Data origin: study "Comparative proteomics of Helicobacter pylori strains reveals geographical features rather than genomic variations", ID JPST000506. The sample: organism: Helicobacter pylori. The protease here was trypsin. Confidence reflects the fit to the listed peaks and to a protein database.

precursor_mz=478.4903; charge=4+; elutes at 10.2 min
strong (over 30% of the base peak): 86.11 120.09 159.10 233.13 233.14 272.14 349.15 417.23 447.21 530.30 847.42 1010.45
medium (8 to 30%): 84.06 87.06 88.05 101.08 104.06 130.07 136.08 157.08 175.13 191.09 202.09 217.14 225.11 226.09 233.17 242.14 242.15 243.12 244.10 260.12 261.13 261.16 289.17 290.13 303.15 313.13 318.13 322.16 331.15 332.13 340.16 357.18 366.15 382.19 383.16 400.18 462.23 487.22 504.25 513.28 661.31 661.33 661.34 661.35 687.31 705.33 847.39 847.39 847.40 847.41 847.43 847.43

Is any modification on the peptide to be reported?
No modification to report.

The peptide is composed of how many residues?
15 amino acid residues.

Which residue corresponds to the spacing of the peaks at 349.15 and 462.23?
The step is 113.08; leucine or isoleucine (L/I) has residue mass 113.08 and matches it.

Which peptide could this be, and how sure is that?
NSFLQDVPYWMLQNR, 99%

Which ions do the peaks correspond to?
349.15 (b_3) | 417.23 (y_3) | 530.30 (y_4) | 272.14 (y_2-NH3) | 447.21 (int(PYW)) | 1010.45 (y_7) | 661.33 (y_10 2+) | 332.13 (b_3-NH3) | 175.13 (y_1) | 136.08 (imm. Y) | 331.15 (b_3-H2O) | 357.18 (int(LQD)) | 400.18 (y_3-NH3) | 687.31 (b_6-H2O) | 847.43 (y_6) | 705.33 (b_6) | 504.25 (int(FLQD)) | 289.17 (y_2) | 661.34 (y_5) | 513.28 (y_4-NH3) | 462.23 (b_4)

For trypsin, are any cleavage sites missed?
There are none.

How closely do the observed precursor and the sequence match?
+9.2 ppm, based on a calculated m/z of 478.4859.